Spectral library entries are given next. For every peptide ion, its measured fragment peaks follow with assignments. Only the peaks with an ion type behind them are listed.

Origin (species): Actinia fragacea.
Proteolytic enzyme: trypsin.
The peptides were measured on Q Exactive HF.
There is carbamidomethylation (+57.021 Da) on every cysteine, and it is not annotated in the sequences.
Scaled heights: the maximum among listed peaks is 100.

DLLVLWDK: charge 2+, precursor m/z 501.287
129.102  6.1 y1-H2O+; 201.122  100.0 a2+; 229.117  38.6 b2+; 262.138  18.6 y2+; 415.194  6.1 internal LWD; 448.217  25.6 y3+;
561.300  30.1 y4+; 660.368  26.7 y5+; 773.447  16.2 y6+
Match confidence: 99%

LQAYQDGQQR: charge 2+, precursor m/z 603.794
101.071  5.2 Imm-Q; 136.075  9.8 Imm-Y; 175.119  11.9 y1+; 200.102  5.9 internal QA; 214.154  4.3 a2+; 225.123  13.9 b2-NH3+;
242.149  58.8 b2+; 296.159  2.8 b3-NH3+; 303.176  4.4 y2+; 313.186  14.6 b3+; 363.163  2.9 internal QAY; 366.173  3.2 y6++;
431.231  2.5 y3+; 488.256  33.6 y4+; 538.247  8.3 y9-H2O++; 714.314  8.9 y6-NH3+; 731.341  23.7 y6+; 894.403  36.9 y7+;
947.433  2.5 y8-H2O+; 948.414  4.6 y8-NH3+; 965.441  100.0 y8+; 1076.470  7.8 y9-NH3+
Match confidence: 99%

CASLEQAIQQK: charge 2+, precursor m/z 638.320
101.071  24.4 Imm-Q; 129.102  56.7 y1-H2O+; 130.086  24.0 y1-NH3+; 133.043  96.1 a1+; 147.113  53.7 y1+; 204.080  100.0 a2+;
232.074  60.4 b2+; 257.160  17.5 y2-H2O+; 258.144  21.7 y2-NH3+; 275.171  16.2 y2+; 301.096  28.8 b3-H2O+; 319.106  38.0 b3+;
386.202  32.8 y3-NH3+; 403.229  34.8 y3+; 516.312  16.5 y4+; 587.348  18.0 y5+; 698.382  15.8 y6-NH3+; 715.406  32.8 y6+;
844.449  36.8 y7+; 957.530  26.6 y8+; 1044.563  63.3 y9+
Match confidence: 99%

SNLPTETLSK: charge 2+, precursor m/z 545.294
102.055  8.0 Imm-E; 129.102  33.0 y1-H2O+; 130.086  9.7 y1-NH3+; 147.112  23.5 y1+; 174.087  6.6 a2+; 185.055  17.3 b2-NH3+;
202.081  100.0 b2+; 234.144  5.3 y2+; 315.165  4.5 b3+; 388.213  13.1 y7++; 429.197  6.6 internal PTET; 448.274  5.7 y4+;
542.279  5.1 internal PTETL; 678.363  14.2 y6+; 757.401  5.2 y7-H2O+; 775.416  67.5 y7+; 888.503  8.9 y8+
Match confidence: 99%

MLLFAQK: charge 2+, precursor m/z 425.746
101.071  12.6 Imm-Q; 104.053  47.5 Imm-M; 120.081  39.6 Imm-F; 129.102  28.6 y1-H2O+; 130.086  16.8 y1-NH3+; 147.112  31.8 y1+;
199.180  6.3 internal LL-CO; 200.103  5.8 internal AQ; 217.136  100.0 a2+; 219.112  3.9 internal FA; 227.175  4.6 internal LL; 233.164  12.0 internal LF-CO;
245.131  26.2 b2+; 257.160  24.5 y2-H2O+; 258.144  41.3 y2-NH3+; 261.159  13.7 internal LF; 275.171  29.5 y2+; 332.195  7.2 internal LFA;
346.207  26.9 y3+; 460.253  4.2 internal LFAQ; 493.275  29.4 y4+; 606.359  47.7 y5+; 719.443  21.8 y6+
Match confidence: 99%